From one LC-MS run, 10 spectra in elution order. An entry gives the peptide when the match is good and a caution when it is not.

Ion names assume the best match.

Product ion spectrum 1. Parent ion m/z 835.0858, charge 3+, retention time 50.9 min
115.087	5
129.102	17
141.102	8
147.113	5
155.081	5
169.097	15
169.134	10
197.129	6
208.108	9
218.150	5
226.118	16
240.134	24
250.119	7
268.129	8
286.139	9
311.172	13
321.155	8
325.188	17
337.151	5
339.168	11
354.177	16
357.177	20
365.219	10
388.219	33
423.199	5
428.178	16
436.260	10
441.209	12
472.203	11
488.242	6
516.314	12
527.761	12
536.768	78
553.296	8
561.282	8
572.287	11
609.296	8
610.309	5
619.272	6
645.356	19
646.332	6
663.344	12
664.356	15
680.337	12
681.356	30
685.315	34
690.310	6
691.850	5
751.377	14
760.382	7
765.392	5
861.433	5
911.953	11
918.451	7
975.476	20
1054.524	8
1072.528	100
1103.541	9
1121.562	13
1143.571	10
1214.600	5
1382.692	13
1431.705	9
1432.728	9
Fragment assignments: y1 +K (147.113), y4 +PSG (388.219), y5 +K (516.314), y6 +E (645.356), y7 +D (760.382), y8 +T (861.433), y9 +G (918.451), y10 +G (975.476), y10 2+ (488.242), y11 +P (1072.528), y11 2+ (536.768), y12 +A (1143.571), y12 2+ (572.287), y13 +A (1214.600), y15 +PA (1382.692), y15 2+ (691.850), y19 2+ (911.953), b2 +(ac)-DK (286.139), b3 +A (357.177), b5 +PV (553.296), b6 +Q (681.356), b10 (1121.562), b10 2+ (561.282), y1-H2O (129.102), y11-H2O (1054.524), y11-H2O 2+ (527.761), b2-H2O (268.129), b3-H2O (339.168), b6-H2O (663.344), b10-H2O (1103.541), int. AP-CO (141.102), int. PG (155.081), int. AP (169.097), int. PV-CO (169.134), int. PV (197.129), int. QP (226.118), int. PAA (240.134), int. PAAA (311.172), int. PVQ (325.188), int. QPQ (354.177), int. PGGTD (428.178), int. PQQS (441.209), int. PQQSPA (609.296)
Possible identities:
1) (ac)-DKAPVQPQQSPAAAPGGTDEKPSGK (prob. 0.90)
Modified residues: acetylation on the N-terminus
Monoisotopic mass: 2502.2350 Da
Precursor mass error: +0.2 ppm
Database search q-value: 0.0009

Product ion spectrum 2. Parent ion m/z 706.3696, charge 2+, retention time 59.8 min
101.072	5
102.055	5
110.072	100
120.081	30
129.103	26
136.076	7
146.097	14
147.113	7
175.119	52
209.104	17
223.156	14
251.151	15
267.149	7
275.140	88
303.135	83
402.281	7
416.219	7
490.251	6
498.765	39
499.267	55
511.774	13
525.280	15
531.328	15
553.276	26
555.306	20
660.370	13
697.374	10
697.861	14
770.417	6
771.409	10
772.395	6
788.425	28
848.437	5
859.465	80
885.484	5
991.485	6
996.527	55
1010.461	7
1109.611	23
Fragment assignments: y1 +R (175.119), y3 +VK (402.281), y4 +E (531.328), y5 +E (660.370), y6 +Q (788.425), y7 +A (859.465), y8 +H (996.527), y8 2+ (498.765), y9 +L (1109.611), y9 2+ (555.306), b2 +(+26)-EF (303.135), b3 +L (416.219), b4 +H (553.276), b8 (1010.461), y6-H2O (770.417), y6-NH3 (771.409), y8-NH3 2+ (490.251), a2 (275.140), a4 (525.280), parent-H2O 2+ (697.374), parent-NH3 2+ (697.861), int. HA (209.104), int. LH-CO (223.156), int. LH (251.151), immonium Q (101.072), immonium E (102.055), immonium H (110.072), immonium F (120.081)
Possible identities:
1) (+26)-EFLHAQEEVKR (prob. 0.90)
Modified residues: an acetaldehyde adduct on the N-terminus
Monoisotopic mass: 1410.7256 Da
Precursor mass error: -0.6 ppm
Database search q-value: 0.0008

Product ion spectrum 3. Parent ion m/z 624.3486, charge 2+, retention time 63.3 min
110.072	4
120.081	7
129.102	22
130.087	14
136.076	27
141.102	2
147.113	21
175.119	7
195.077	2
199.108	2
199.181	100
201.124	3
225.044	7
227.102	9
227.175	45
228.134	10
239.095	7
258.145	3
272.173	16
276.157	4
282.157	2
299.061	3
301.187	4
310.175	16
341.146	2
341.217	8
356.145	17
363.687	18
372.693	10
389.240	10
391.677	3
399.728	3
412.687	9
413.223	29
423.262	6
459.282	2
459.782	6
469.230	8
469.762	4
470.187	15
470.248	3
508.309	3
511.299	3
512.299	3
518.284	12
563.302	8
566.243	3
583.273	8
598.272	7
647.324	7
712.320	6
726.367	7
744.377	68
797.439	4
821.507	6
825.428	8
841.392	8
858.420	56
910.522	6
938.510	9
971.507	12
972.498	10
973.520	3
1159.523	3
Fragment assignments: y1 +K (147.113), y2 +Y (310.175), y3 +L (423.262), b4 (563.302), b4 2+ (282.157), b5 +Y (726.367), b5 2+ (363.687), b6 +V (825.428), b6 2+ (413.223), b7 +L (938.510), b7 2+ (469.762), y1-H2O (129.102), y1-NH3 (130.087), a6 (797.439), a7 (910.522), immonium H (110.072), immonium Y (136.076)
Possible identities:
1) (ac)-RLNHYVLYK (prob. 0.25)

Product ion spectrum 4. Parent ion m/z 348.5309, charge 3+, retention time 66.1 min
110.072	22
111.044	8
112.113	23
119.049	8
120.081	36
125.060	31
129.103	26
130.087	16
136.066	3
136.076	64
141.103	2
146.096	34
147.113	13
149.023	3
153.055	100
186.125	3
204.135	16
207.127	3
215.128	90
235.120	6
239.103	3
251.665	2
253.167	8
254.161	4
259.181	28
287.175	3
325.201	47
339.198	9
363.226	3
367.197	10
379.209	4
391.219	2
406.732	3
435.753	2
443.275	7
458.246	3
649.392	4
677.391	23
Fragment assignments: y1 +K (147.113), y2 +G (204.135), y3 +Y (367.197), y6 2+ +RPH (379.209), y7 2+ +L (435.753), b2 +(+26)-FL (287.175), b3 +R (443.275), b5 +PH (677.391), b5 2+ (339.198), y1-H2O (129.103), y1-NH3 (130.087), y2-H2O (186.125), a1 (146.096), a2 (259.181), a5 (649.392), int. PH (235.120), int. RP (254.161), int. RPH (391.219), immonium H (110.072), immonium F (120.081), immonium Y (136.076)
Possible identities:
1) (+26)-FLRPHYGK (prob. 0.85)
Modified residues: an acetaldehyde adduct on the N-terminus
Monoisotopic mass: 1042.5712 Da
Precursor mass error: -0.3 ppm
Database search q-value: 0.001

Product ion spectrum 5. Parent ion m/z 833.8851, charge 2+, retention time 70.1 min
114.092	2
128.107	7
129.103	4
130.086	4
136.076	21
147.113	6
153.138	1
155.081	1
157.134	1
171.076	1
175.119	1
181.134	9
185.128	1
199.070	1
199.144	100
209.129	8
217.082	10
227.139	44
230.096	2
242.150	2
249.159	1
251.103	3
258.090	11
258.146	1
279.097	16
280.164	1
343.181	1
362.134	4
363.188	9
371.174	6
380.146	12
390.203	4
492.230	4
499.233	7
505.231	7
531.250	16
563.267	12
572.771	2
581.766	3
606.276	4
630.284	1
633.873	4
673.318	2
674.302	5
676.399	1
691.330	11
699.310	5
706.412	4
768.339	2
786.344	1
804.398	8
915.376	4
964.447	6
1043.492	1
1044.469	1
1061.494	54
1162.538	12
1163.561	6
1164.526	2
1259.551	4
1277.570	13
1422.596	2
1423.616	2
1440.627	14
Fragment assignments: y1 +K (147.113), y3 +SE (363.188), y4 +E (492.230), y5 +A (563.267), y6 +Q (691.330), y8 +C(cam)I (964.447), y9 +P (1061.494), y9 2+ (531.250), y10 +T (1162.538), y11 +D (1277.570), y12 +Y (1440.627), b2 +(ac)-AI (227.139), b3 +Y (390.203), b4 +D (505.231), b5 +T (606.276), y1-H2O (129.103), y1-NH3 (130.086), y2-H2O (258.146), y6-H2O (673.318), y6-NH3 (674.302), y9-H2O (1043.492), y9-NH3 (1044.469), y10-H2O 2+ (572.771), y11-H2O (1259.551), y11-H2O 2+ (630.284), y12-NH3 (1423.616), b2-H2O (209.129), a2 (199.144), int. DT-H2O (199.070), int. DT (217.082), int. PC(cam)-CO (230.096), int. IQ (242.150), int. YD-CO (251.103), int. PC(cam) (258.090), int. YD (279.097), int. YDT-H2O (362.134), int. PC(cam)I (371.174), int. YDT (380.146), int. PC(cam)IQ (499.233), int. PC(cam)IQAE (699.310), immonium Y (136.076)
Possible identities:
1) (ac)-AIYDTPC(cam)IQAESEK (prob. 0.75)

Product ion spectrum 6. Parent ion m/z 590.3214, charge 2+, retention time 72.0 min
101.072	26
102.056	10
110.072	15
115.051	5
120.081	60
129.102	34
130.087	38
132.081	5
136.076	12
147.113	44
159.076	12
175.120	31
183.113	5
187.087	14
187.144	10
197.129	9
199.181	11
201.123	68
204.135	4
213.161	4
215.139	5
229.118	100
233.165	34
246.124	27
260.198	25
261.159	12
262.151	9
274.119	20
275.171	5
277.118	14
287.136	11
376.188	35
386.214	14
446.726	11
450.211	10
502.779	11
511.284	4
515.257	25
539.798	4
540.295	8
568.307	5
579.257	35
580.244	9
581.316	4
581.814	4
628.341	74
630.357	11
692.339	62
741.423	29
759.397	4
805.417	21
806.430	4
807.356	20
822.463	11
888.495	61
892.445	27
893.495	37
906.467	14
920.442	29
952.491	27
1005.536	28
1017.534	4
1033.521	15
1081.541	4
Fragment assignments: y1 +K (147.113), y2 +L (260.198), y8 (822.463), y9 +A (893.495), y10 2+ +Q (511.284), y11 2+ +G (539.798), b2 +TG (159.076), b3 +Q (287.136), b6 +AAE(na) (580.244), b9 +LGG (807.356), b10 +L (920.442), b11 +L (1033.521), y1-H2O (129.102), y1-NH3 (130.087), y10-NH3 2+ (502.779), a10 (892.445), a11 (1005.536), parent-H2O 2+ (581.316), parent-NH3 2+ (581.814), immonium Q (101.072)
Possible identities:
1) TGQAAELGGLLK + a sodium ion in place of a proton (+21.982 Da) (site open) (prob. 0.90)

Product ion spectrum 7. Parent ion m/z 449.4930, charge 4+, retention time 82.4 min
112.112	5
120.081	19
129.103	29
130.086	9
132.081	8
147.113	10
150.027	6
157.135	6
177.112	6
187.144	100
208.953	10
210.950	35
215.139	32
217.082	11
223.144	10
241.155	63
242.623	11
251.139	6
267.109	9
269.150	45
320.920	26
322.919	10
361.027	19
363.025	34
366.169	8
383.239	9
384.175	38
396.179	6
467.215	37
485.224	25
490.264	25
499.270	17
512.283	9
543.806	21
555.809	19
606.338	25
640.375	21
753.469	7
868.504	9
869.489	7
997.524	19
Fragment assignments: y1 +K (147.113), y3 +HV (383.239), y4 +E (512.283), y5 +K (640.375), y6 +I (753.469), y7 +D (868.504), y8 +E (997.524), y8 2+ (499.270), y9 2+ +L (555.809), y10 2+ +T (606.338), b2 +(+26)-EL (269.150), b3 +D (384.175), b4 +T (485.224), y1-H2O (129.103), y1-NH3 (130.086), y8-H2O 2+ (490.264), b2-H2O (251.139), b3-H2O (366.169), b4-H2O (467.215), a2 (241.155), int. TL-CO (187.144), int. TL (215.139), int. DT (217.082), int. EH (267.109)
Possible identities:
1) (+26)-ELDTVTLEDIKEHVK (prob. 0.85)
Modified residues: an acetaldehyde adduct on the N-terminus
Monoisotopic mass: 1793.9411 Da
Precursor mass error: +1.0 ppm
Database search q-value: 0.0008

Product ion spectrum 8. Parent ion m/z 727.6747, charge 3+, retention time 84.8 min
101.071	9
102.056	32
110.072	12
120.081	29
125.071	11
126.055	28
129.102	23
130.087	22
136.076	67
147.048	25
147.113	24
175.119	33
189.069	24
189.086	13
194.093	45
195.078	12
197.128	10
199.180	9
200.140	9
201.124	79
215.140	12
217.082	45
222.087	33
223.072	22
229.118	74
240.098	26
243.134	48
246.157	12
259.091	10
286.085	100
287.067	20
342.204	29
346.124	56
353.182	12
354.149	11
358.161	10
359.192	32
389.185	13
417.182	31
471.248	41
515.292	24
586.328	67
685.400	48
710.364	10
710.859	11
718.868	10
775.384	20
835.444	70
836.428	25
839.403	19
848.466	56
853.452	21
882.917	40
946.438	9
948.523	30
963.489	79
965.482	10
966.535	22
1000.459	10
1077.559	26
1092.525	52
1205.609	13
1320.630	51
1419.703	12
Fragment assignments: y1 +K (147.113), y3 +PD (359.192), y4 +R (515.292), y5 +A (586.328), y6 +V (685.400), y7 +Y (848.466), y8 +D (963.489), y9 +E (1092.525), y10 +L (1205.609), y11 +D (1320.630), y12 +V (1419.703), y12 2+ (710.364), y14 2+ +EE (839.403), y15 2+ +S (882.917), b3 +(ac)-M(ox)NL (417.182), y1-H2O (129.102), y1-NH3 (130.087), b2-CH4SO (240.098), b2-H2O (286.085), b2-NH3 (287.067), b3-CH4SO (353.182), a3 (389.185), int. SE-CO (189.086), int. LS (201.124), int. LE-CO (215.140), int. SE (217.082), int. EV (229.118), int. LE (243.134), int. EE (259.091), int. SEE (346.124), int. EEV (358.161), immonium E (102.056), immonium Y (136.076), y12 2+ 13C (710.859)
Possible identities:
1) (ac)-M(ox)NLSEEVDLEDYVARPDK (prob. 0.85)
Modified residues: acetylation on the N-terminus and oxidation on M1
Monoisotopic mass: 2179.9943 Da
Precursor mass error: +3.6 ppm
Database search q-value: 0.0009

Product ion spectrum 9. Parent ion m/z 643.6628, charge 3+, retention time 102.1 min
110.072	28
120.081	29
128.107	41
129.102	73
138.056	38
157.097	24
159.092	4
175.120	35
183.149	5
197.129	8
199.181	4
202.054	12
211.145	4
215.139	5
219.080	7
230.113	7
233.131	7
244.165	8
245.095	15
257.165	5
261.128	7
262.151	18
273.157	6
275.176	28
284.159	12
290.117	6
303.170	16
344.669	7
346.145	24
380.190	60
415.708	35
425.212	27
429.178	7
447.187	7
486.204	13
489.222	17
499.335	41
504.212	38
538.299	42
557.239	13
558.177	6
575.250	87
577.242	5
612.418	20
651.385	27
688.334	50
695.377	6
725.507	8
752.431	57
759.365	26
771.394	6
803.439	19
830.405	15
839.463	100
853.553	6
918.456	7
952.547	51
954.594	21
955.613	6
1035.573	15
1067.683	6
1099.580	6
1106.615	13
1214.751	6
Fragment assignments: y1 +R (175.120), y2 +S (262.151), y3 +Y (425.212), y4 +L (538.299), y5 +I (651.385), y6 +T (752.431), y7 +S (839.463), y8 +L (952.547), y9 +M(ox) (1099.580), b2 +(ac)-AM (245.095), b3 +T (346.145), b4 +T (447.187), b5 +G (504.212), b6 +A (575.250), b7 +I (688.334), b8 +A (759.365), b9 +A (830.405), y10-CH4SO (1106.615), b4-H2O (429.178), b5-H2O (486.204), b6-H2O (557.239), int. TI-H2O (197.129), int. TI (215.139), int. AM(ox) (219.080), int. TGA (230.113), int. M(ox)L-CO (233.131), int. M(ox)L (261.128), int. AAM(ox) (290.117)
Possible identities:
1) (ac)-AMTTGAIAAM(ox)LSTILYSR (prob. 0.75)

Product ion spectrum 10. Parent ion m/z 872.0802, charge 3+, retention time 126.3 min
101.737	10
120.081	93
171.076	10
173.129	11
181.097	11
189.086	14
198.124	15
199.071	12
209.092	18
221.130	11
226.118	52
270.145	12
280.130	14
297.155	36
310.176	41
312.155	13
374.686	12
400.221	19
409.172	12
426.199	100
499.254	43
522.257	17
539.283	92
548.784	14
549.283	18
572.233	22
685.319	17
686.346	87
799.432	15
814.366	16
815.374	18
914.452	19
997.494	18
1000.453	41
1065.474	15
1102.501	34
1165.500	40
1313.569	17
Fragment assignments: y2 +YK (310.176), y4 +M(ox)D (572.233), y5 +L (685.319), y6 +E (814.366), y9 +TSY (1165.500), b2 +(+26)-QA (226.118), b3 +A (297.155), b4 +E (426.199), b5 +L (539.283), b6 +F (686.346), b7 +L (799.432), b8 +D (914.452), y8-CH4SO (1000.453), b2-NH3 (209.092), b3-NH3 (280.130), b4-NH3 (409.172), b5-NH3 (522.257), b9-H2O (997.494), a2 (198.124), int. ST-H2O (171.076), int. ST (189.086), immonium F (120.081)
Possible identities:
1) (+26)-QAAELFLDTVSTFTSYELM(ox)DYK (prob. 0.90)
Modified residues: an acetaldehyde adduct on the N-terminus and oxidation on M19
Monoisotopic mass: 2613.2196 Da
Precursor mass error: -0.3 ppm
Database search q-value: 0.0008

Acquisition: Material from Homo sapiens was analysed. The study screens for proteins that interact with the proteasome in human HCT116 cells. Cells with an endogenous PSMD6-EGFP-3xFLAG knock-in and untagged wild-type cells were formaldehyde cross-linked, and proteasome complexes were affinity-purified with anti-FLAG beads for LC-MS/MS, with wild type as the background control. Sample conditions: strain: HCT116; material: cells; genotype: PSMD6-EGFP-3xFLAG knock-in (homozygous); treatment: formaldehyde cross-linking 0.2%; extract: anti-FLAG pull-down, FLAG peptide elution. Cleaved with trypsin. Peptides were fragmented with HCD and the spectra were recorded on Q Exactive.